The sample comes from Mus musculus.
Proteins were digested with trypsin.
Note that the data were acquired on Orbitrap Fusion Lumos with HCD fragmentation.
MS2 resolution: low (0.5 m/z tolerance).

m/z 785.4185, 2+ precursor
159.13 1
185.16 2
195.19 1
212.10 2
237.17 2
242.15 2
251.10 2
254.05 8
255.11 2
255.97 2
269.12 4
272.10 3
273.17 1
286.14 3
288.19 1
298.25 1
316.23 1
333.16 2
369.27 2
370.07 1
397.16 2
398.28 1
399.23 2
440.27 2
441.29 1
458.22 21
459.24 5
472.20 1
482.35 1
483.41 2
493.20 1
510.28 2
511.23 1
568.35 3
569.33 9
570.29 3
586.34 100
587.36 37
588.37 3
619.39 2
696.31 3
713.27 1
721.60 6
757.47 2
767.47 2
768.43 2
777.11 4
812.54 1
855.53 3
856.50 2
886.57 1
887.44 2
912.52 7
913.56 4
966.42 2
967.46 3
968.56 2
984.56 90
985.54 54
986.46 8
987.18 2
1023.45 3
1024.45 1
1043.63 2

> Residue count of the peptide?
12 residues in total.

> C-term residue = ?
K, lysine.

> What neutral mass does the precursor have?
It comes to 1568.822 Da, via (m/z − 1.00728) × 2.

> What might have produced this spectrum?
ERIQWVGDPRWK
Assignment confidence: 99%
Not ruled out: none found

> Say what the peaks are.
y4 586.34, b2 286.14, b8 984.56, b10++ 619.39, y4-H2O 568.35, y4-NH3 569.33, b2-NH3 269.12, b4-NH3 510.28, b5-NH3 696.31, b8-NH3 967.46, y4-NH3 13C 570.29, y4 13C 587.36, b8-NH3 13C 968.56, b8 13C 985.54

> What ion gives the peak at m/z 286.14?
m/z 286.14 is due to b2, that is, the first 2 residues (ER), charge 1+.